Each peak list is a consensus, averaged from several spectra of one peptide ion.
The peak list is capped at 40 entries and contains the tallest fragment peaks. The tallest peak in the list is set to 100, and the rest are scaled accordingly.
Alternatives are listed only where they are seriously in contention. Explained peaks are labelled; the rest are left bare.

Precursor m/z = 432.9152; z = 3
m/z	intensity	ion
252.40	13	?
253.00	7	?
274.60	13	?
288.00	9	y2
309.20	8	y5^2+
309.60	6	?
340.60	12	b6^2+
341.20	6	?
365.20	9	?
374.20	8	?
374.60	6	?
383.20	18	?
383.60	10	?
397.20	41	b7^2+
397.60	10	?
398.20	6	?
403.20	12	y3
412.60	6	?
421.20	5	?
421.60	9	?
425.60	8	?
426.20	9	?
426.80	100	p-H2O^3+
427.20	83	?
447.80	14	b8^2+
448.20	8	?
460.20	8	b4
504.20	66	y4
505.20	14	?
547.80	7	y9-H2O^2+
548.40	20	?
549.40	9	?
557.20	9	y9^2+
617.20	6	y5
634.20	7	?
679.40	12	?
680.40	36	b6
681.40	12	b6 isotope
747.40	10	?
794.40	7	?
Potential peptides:
1. IAFKYGITDLR (99%)
Formula: C61H97N15O16
Intensity explained: 52%

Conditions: Sampled organism(s): Danio rerio. The fragments were produced by CID. MS2 resolution: low (0.5 m/z tolerance).